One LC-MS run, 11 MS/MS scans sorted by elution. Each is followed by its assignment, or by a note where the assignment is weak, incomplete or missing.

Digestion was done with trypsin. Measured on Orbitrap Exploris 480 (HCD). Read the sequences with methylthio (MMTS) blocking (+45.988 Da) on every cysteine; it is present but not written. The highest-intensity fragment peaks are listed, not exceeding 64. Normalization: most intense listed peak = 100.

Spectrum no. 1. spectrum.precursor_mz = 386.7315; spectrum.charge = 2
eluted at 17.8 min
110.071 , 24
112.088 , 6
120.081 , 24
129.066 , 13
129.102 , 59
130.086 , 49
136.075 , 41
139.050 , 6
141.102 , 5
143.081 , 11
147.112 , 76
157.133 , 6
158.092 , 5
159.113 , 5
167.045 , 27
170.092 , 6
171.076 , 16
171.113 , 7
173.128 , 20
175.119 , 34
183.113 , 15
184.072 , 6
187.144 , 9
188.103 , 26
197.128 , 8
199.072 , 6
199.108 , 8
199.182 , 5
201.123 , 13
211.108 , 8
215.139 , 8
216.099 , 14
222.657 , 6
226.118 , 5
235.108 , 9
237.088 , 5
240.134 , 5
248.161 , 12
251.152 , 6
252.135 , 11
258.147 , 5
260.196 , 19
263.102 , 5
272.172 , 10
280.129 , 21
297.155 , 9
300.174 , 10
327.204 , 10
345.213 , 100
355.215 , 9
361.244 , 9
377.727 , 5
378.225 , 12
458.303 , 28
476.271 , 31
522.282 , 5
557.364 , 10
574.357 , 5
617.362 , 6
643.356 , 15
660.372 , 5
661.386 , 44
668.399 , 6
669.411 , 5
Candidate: NTVIPTK
ID confidence: 0.85
Runners-up: other 0.15
PTMs: none
Formula: C34H61N9O11
Peaks accounted for:
mz,ion
147.11,y(1)
248.16,y(2)
345.21,y(3)
458.30,y(4)
557.36,y(5)
216.10,b(2)
129.10,y(1)-18
130.09,y(1)-17
327.20,y(3)-18
199.07,b(2)-17
297.16,b(3)-18
188.10,a(2)
377.73,p-18^2+
378.23,p-17^2+

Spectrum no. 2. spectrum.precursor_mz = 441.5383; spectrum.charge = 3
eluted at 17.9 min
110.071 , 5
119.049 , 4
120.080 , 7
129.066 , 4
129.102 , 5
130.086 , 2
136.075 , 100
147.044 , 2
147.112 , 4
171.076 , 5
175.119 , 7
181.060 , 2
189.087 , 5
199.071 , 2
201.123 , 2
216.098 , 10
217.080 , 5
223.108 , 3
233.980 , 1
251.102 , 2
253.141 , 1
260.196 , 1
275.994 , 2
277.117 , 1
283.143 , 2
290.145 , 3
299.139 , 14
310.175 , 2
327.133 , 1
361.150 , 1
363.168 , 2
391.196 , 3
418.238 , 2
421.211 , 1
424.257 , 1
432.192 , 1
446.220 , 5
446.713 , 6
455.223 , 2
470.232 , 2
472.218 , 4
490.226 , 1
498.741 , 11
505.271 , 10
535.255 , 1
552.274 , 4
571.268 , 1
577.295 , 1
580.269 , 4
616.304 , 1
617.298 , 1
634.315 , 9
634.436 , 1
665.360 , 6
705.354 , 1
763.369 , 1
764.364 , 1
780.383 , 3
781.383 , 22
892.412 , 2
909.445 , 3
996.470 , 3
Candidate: YYSQFESKDR
ID confidence: 0.99
Runners-up: none found
PTMs: none
Formula: C59H83N15O20
Peaks accounted for:
mz,ion
175.12,y(1)
290.15,y(2)
418.24,y(3)
505.27,y(4)
253.14,y(4)^2+
634.32,y(5)
781.38,y(6)
391.20,y(6)^2+
909.45,y(7)
455.22,y(7)^2+
996.47,y(8)
498.74,y(8)^2+
580.27,y(9)^2+
327.13,b(2)
616.30,y(5)-18
763.37,y(6)-18
764.36,y(6)-17
892.41,y(7)-17
446.22,y(7)-18^2+
446.71,y(7)-17^2+
490.23,y(8)-17^2+
571.27,y(9)-18^2+
299.14,a(2)
189.09,int. ES-28
199.07,int. ES-18
216.10,int. SQ
217.08,int. ES
223.11,int. YS-28
251.10,int. YS
277.12,int. FE
363.17,int. SQF
120.08,immonium F
136.08,immonium Y

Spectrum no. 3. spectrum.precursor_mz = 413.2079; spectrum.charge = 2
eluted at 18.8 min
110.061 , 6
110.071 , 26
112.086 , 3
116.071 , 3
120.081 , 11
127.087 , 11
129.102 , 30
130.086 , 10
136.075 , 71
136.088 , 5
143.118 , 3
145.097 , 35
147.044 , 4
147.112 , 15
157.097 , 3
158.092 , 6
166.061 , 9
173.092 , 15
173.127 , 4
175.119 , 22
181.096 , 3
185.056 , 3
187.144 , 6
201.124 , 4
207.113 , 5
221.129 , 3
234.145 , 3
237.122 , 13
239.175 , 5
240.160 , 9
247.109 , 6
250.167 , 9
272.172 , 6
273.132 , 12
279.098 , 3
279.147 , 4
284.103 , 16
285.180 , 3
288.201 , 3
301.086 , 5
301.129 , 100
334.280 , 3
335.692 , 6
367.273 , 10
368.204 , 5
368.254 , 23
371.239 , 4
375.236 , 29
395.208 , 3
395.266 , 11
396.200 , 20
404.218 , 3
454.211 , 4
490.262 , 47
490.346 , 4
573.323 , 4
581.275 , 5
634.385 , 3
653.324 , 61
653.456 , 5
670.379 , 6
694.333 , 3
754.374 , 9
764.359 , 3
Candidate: ATYDSLR
ID confidence: 0.98
Runners-up: none found
PTMs: none
Formula: C35H56N10O13
Peaks accounted for:
mz,ion
175.12,y(1)
288.20,y(2)
375.24,y(3)
490.26,y(4)
653.32,y(5)
754.37,y(6)
173.09,b(2)
158.09,y(1)-17
237.12,y(4)-17^2+
145.10,a(2)
112.09,immonium R-17
136.08,immonium Y

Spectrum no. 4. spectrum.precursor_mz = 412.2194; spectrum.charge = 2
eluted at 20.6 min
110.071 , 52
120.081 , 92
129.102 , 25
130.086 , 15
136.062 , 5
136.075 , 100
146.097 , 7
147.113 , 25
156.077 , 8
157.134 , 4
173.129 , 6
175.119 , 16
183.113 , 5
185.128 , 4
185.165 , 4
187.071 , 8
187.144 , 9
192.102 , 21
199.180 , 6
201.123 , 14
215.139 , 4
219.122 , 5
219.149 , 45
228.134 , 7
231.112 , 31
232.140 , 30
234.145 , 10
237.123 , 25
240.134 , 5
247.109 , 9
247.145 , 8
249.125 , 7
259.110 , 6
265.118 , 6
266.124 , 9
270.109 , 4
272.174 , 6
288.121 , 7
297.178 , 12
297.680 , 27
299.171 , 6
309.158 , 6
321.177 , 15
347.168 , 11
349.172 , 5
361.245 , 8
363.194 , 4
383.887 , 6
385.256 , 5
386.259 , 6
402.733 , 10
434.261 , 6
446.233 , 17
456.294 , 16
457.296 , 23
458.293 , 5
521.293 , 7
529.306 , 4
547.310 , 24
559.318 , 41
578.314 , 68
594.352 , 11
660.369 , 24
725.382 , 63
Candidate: YTLVDGR
ID confidence: 0.95
Runners-up: none found
PTMs: none
Formula: C36H58N10O12
Peaks accounted for:
mz,ion
175.12,y(1)
232.14,y(2)
347.17,y(3)
446.23,y(4)
559.32,y(5)
660.37,y(6)
265.12,b(2)
247.11,b(2)-18
237.12,a(2)
136.08,immonium Y

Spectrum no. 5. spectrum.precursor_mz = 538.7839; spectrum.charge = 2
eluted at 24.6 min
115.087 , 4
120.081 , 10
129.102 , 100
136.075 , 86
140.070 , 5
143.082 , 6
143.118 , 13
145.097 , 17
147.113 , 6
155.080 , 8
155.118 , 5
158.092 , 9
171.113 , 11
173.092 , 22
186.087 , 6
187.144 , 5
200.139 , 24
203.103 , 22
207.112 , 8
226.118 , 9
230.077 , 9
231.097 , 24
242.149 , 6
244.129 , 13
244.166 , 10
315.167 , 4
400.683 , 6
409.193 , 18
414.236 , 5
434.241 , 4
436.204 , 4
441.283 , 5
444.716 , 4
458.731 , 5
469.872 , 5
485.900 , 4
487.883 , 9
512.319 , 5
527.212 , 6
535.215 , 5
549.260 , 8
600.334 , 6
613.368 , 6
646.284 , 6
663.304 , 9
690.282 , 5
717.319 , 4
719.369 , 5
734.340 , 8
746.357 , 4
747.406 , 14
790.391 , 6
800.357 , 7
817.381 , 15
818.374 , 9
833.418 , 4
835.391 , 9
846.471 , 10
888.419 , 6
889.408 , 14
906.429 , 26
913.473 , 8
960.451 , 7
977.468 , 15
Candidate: TEVFELNPK
ID confidence: 0.90
Runners-up: none found
PTMs: none
Formula: C49H77N11O16
Peaks accounted for:
mz,ion
147.11,y(1)
244.17,y(2)
600.33,y(5)
747.41,y(6)
846.47,y(7)
231.10,b(2)
719.37,b(6)
833.42,b(7)
129.10,y(1)-18
203.10,a(2)
120.08,immonium F

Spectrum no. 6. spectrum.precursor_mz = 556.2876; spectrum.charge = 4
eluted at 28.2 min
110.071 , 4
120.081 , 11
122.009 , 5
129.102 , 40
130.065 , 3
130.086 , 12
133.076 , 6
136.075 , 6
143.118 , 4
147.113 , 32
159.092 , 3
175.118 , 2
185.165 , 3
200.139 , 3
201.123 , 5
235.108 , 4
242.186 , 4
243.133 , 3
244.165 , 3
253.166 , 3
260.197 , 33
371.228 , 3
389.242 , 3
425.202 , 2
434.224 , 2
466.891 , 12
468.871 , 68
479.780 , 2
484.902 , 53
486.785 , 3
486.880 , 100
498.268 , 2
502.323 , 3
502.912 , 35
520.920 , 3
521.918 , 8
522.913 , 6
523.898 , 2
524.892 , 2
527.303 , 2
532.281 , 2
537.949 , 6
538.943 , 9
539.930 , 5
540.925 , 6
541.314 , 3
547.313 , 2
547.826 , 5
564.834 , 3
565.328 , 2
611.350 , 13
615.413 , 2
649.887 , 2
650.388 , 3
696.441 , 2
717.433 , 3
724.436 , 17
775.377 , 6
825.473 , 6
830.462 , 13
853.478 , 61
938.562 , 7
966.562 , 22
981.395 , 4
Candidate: IRFDQDCGIGIKPVSLEGTK
ID confidence: 0.90
Runners-up: none found
PTMs: only the fixed ones
Formula: C96H160N26O30S2
Peaks accounted for:
mz,ion
147.11,y(1)
434.22,y(4)
547.31,y(5)
830.46,y(8)
479.78,y(9)^2+
564.83,y(11)^2+
649.89,y(13)^2+
532.28,b(4)
775.38,b(6)
981.40,b(8)
129.10,y(1)-18
130.09,y(1)-17
253.17,b(2)-17
120.08,immonium F
650.39,y(13)^2+ 13C

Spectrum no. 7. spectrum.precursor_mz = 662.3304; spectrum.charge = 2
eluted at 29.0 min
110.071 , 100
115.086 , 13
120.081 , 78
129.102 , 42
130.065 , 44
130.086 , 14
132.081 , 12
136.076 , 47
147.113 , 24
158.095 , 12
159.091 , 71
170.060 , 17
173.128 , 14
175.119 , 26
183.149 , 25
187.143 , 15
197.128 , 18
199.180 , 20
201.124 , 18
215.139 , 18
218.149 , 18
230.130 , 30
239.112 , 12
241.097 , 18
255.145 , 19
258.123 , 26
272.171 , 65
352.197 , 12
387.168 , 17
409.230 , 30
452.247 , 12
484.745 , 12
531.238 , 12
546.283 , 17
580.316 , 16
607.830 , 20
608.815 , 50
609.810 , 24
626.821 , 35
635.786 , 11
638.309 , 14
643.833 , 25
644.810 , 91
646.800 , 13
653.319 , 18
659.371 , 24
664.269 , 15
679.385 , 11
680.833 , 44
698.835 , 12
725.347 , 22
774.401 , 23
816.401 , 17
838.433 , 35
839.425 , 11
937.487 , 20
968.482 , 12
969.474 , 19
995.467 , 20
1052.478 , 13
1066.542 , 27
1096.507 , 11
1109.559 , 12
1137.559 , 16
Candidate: WAEVLSADAFSK
ID confidence: 0.99
Runners-up: none found
PTMs: none
Formula: C61H90N14O19
Peaks accounted for:
mz,ion
147.11,y(1)
452.25,y(4)
638.31,y(6)
725.35,y(7)
838.43,y(8)
937.49,y(9)
1066.54,y(10)
1137.56,y(11)
258.12,b(2)
387.17,b(3)
129.10,y(1)-18
130.09,y(1)-17
230.13,a(2)
653.32,p-18^2+
120.08,immonium F
159.09,immonium W

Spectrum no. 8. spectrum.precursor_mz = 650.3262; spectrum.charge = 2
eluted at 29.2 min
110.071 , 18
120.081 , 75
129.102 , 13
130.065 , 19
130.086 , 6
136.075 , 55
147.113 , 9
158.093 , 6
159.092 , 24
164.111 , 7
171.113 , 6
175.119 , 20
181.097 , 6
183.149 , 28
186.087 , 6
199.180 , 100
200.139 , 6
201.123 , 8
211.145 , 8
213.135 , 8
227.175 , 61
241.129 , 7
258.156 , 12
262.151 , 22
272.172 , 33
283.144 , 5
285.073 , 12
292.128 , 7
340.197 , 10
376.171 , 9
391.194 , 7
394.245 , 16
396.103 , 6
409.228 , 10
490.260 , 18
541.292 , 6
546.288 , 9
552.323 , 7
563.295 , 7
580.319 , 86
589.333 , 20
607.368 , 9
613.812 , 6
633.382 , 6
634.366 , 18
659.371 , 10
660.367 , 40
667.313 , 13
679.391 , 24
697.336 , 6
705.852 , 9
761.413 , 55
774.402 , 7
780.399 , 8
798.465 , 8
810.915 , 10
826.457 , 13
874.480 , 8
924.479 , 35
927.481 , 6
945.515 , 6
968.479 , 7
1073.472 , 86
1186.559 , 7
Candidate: LLCYTAVVESR
ID confidence: 0.99
Runners-up: none found
PTMs: only the fixed ones
Formula: C56H94N14O17S2
Peaks accounted for:
mz,ion
175.12,y(1)
262.15,y(2)
391.19,y(3)
490.26,y(4)
589.33,y(5)
660.37,y(6)
761.41,y(7)
924.48,y(8)
1073.47,y(9)
1186.56,y(10)
227.18,b(2)
376.17,b(3)
158.09,y(1)-17
199.18,a(2)
171.11,int. AV
136.08,immonium Y

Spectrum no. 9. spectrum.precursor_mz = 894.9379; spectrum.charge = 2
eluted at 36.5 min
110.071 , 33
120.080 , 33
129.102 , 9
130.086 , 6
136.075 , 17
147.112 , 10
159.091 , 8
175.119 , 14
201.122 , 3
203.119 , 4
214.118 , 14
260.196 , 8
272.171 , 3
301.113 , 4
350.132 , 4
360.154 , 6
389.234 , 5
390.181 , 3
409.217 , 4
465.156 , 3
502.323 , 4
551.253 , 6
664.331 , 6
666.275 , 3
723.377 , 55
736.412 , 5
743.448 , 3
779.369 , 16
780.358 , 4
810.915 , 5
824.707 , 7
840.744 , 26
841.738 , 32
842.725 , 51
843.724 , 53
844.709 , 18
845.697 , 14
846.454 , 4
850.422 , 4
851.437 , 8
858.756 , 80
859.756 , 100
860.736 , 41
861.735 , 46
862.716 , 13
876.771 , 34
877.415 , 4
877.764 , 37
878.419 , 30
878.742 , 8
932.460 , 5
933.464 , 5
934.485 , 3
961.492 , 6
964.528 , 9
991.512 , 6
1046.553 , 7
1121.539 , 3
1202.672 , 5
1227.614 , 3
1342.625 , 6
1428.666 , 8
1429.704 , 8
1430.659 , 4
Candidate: GGVFSDDFIDAYIELK
ID confidence: 0.90
Runners-up: none found
PTMs: none
Formula: C83H121N17O27
Peaks accounted for:
mz,ion
147.11,y(1)
260.20,y(2)
389.23,y(3)
502.32,y(4)
736.41,y(6)
851.44,y(7)
964.53,y(8)
1428.67,y(12)
214.12,b(3)
129.10,y(1)-18
130.09,y(1)-17
779.37,y(13)-18^2+
120.08,immonium F
136.08,immonium Y

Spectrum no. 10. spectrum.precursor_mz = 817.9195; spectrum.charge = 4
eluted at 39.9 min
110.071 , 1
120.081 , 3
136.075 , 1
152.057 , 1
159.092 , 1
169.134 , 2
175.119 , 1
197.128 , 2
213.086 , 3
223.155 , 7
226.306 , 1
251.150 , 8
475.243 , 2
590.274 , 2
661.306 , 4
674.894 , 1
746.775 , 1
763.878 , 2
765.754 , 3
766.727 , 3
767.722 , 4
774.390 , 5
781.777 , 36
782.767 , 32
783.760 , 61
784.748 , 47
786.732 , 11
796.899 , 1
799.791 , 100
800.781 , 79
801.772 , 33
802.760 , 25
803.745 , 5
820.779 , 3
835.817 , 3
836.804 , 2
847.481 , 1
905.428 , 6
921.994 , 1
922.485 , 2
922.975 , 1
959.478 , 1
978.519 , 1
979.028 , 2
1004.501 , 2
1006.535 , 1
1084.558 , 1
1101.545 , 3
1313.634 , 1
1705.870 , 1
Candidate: HIPGVNFAGLIHPGLIGCLPDPVMLADWNR
ID confidence: 0.90
Runners-up: none found
PTMs: only the fixed ones
Formula: C149H230N40O37S3
Peaks accounted for:
mz,ion
175.12,y(1)
475.24,y(3)
590.27,y(4)
661.31,y(5)
774.39,y(6)
905.43,y(7)
1004.50,y(8)
1101.55,y(9)
1313.63,y(11)
251.15,b(2)
1006.54,b(10)
847.48,b(17)^2+
921.99,b(18)^2+
978.52,b(19)^2+
1084.56,b(21)^2+
223.16,a(2)
110.07,immonium H
120.08,immonium F
159.09,immonium W
979.03,b(19)^2+ 13C

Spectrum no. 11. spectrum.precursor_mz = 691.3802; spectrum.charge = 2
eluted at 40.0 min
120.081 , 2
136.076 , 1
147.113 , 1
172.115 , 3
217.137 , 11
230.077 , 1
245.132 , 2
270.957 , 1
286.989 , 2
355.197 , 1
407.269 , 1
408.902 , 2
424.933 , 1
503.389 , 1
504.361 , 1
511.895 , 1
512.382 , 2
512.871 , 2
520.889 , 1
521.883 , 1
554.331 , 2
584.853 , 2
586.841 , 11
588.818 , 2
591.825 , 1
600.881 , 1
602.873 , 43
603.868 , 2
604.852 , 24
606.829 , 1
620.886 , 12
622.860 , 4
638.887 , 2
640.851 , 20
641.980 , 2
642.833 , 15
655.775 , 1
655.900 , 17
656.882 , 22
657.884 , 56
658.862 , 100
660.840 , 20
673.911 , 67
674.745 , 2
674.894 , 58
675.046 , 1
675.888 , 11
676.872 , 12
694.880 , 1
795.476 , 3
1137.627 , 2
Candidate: MIDNILQFFLK
ID confidence: 0.40
Runners-up: other 0.60
Peaks accounted for:
mz,ion
147.11,y(1)
407.27,y(3)
554.33,y(4)
795.48,y(6)
1137.63,y(9)
245.13,b(2)
217.14,a(2)
120.08,immonium F